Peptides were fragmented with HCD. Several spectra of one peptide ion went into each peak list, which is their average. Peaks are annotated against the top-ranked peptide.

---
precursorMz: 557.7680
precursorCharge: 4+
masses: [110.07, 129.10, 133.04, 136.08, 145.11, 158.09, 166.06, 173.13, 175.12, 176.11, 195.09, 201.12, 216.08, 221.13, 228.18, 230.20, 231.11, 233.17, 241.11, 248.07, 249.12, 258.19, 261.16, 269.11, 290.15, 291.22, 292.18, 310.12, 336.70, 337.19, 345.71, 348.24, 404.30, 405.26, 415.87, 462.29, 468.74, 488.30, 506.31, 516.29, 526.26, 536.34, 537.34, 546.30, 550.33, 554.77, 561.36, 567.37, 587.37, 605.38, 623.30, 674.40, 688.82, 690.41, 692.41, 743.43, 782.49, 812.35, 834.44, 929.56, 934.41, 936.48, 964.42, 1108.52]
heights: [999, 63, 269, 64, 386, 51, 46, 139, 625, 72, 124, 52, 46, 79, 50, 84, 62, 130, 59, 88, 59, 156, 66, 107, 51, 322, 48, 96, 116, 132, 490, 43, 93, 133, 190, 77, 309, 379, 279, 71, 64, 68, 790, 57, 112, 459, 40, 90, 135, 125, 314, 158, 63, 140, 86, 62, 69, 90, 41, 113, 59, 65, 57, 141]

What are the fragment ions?
175.12 is y1, 290.15 is y2, 690.41 is y4, 345.71 is y4^2, 936.48 is y6, 468.74 is y6^2, 526.26 is y7^2, 1108.52 is y8, 554.77 is y8^2, 623.30 is y9^2, 415.87 is y9^3, 688.82 is y10^2, 812.35 is y12^2, 258.19 is b1, 405.26 is b2, 506.31 is b3, 605.38 is b4, 692.41 is b5, 158.09 is y1-17, 336.70 is y4-18^2, 337.19 is y4-17^2, 488.30 is b3-18, 587.37 is b4-18, 674.40 is b5-18, 834.44 is b6-18, 230.20 is a1, 173.13 is int TV-28, 195.09 is int HG, 201.12 is int TV, 221.13 is int FT-28, 231.11 is int FT-18, 241.11 is int MH-28, 248.07 is int SC(cam), 249.12 is int FT, 269.11 is int MH, 310.12 is int HGD, 516.29 is int DQK(itraq4), 110.07 is H immonium, 133.04 is C(cam) immonium, 145.11 is tag ion

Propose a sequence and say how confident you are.
(itraq4)-LFTVSC(cam)MHGDMDQK(itraq4)DR [99%]

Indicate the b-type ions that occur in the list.
b1, b2, b3, b4 and b5.